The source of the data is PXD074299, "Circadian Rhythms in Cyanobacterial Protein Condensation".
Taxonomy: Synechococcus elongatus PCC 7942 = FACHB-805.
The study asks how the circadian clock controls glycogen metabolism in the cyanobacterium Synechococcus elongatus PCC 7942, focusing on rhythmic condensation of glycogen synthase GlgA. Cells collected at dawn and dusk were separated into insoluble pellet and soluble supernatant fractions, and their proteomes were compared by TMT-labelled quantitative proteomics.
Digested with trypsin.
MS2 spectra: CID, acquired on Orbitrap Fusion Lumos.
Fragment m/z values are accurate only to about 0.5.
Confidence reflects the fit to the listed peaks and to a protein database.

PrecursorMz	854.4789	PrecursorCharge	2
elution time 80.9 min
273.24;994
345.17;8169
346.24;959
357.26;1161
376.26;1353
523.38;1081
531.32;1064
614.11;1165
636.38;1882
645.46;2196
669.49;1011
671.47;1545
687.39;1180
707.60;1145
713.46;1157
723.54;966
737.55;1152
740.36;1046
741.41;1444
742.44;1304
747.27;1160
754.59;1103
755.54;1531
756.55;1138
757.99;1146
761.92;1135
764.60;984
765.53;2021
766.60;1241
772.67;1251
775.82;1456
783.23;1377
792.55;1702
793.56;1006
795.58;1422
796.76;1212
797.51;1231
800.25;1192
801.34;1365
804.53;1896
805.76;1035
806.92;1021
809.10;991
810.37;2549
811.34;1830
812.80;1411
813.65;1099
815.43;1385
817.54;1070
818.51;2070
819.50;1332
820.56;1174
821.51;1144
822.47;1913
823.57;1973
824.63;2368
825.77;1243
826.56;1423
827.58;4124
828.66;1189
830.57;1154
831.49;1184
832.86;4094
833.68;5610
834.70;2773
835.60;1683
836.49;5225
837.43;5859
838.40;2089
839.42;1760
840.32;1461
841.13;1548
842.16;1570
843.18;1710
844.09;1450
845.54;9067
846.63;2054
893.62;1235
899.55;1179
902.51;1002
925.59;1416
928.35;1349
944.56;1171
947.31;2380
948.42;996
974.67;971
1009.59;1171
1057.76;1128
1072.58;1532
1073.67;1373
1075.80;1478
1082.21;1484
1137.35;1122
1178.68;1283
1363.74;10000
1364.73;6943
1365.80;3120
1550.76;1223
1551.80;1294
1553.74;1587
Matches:
* (+229.16)-N(+0.98)WGVQQELFK(+229.16) - secure
Mods: a TMT 6/10/11-plex tag on the N-terminus, deamidation on N1 and a TMT 6/10/11-plex tag on K10
Elemental formula: C74[13C]8H124N16[15N]2O21
Precursor mass error: +2.0 ppm
Share of listed intensity explained: 26%
Cleavages seen: 8 of 9
Source protein: Phycobiliprotein ApcE (apcE, P28035)
Position in protein: 416-425
Stretches of unproven order: G3-V4
Ions assigned:
345.17	b1
376.26	y1
523.38	y2
531.32	b2
636.38	y3
687.39	b4
765.53	y4
766.60	y4 13C
815.43	b5
845.54	precursor-H2O(2+)
893.62	y5
1072.58	b7
1363.74	y9
1364.73	y9 13C